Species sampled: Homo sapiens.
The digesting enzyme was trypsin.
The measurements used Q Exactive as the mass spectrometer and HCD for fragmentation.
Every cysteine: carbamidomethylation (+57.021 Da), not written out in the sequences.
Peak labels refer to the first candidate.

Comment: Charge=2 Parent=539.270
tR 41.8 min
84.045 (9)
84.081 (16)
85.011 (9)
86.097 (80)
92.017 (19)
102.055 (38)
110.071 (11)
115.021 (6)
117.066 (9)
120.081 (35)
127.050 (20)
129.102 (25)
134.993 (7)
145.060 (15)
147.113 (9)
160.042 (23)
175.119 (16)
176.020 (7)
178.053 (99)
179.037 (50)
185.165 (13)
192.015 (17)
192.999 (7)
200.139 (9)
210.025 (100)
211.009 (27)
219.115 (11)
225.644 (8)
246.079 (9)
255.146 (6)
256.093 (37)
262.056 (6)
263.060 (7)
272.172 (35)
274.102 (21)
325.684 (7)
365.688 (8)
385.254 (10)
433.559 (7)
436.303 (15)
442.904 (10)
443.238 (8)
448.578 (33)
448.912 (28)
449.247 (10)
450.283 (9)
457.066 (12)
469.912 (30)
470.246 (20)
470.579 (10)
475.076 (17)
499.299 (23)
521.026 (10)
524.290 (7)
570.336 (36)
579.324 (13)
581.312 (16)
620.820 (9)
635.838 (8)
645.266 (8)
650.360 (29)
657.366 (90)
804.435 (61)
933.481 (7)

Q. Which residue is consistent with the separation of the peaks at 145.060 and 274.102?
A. For a gap of 129.042, the match is glutamate (E), with residue mass 129.043.

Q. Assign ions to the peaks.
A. 175.119 is y1 +R, 272.172 is y2 +P, 385.254 is y3 +L, 499.299 is y4 +N, 570.336 is y5 +A, 657.366 is y6 +S, 804.435 is y7 +F, 933.481 is y8 +E, 145.060 is b2 +GS, 274.102 is b3 +E, 255.146 is y2-NH3, 127.050 is b2-H2O, 256.093 is b3-H2O, 117.066 is a2, 84.045 is Imm-E-H2O, 86.097 is Imm-L/I, 102.055 is Imm-E, 120.081 is Imm-F

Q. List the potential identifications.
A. GSEFSANLPR
Match probability: 99%
Alternative assignments: none close

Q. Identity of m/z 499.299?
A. m/z 499.299 corresponds to y4, i.e. the last 4 residues (NLPR), charge 1+.

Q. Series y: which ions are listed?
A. y1, y2, y3, y4, y5, y6, y7 and y8.